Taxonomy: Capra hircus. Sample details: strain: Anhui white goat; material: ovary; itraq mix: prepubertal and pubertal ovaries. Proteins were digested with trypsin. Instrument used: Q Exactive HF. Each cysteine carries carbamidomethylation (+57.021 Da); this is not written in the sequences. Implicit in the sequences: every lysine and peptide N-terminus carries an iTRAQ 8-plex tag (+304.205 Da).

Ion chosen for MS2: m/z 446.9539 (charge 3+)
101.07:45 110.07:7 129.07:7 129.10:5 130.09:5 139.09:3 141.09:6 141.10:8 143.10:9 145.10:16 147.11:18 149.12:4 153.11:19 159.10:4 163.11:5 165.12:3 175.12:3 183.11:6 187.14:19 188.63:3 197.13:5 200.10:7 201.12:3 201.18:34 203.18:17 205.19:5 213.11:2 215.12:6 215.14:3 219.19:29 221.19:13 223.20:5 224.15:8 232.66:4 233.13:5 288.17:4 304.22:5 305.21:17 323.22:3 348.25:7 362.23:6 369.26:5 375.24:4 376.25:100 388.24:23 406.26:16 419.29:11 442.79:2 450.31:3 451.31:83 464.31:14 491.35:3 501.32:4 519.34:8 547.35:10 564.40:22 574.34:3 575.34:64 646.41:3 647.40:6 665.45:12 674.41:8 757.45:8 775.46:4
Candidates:
* AAQVTIK | 50%
* AAQVTLK | 50%
Observed mass: 1337.840 Da
Explained peaks for the leading candidate: Imm-Q 101.07, internal-VT-H2O 183.11, internal-AQ 200.10, internal-VT 201.12, cleaved tag 305.21, a1+ 348.25, b1+ 376.25, a2+ 419.29, y1+ 451.31, a3+ 547.35, y2+ 564.40, b3+ 575.34, y3+ 665.45, b4+ 674.41, b5-H2O+ 757.45, b5+ 775.46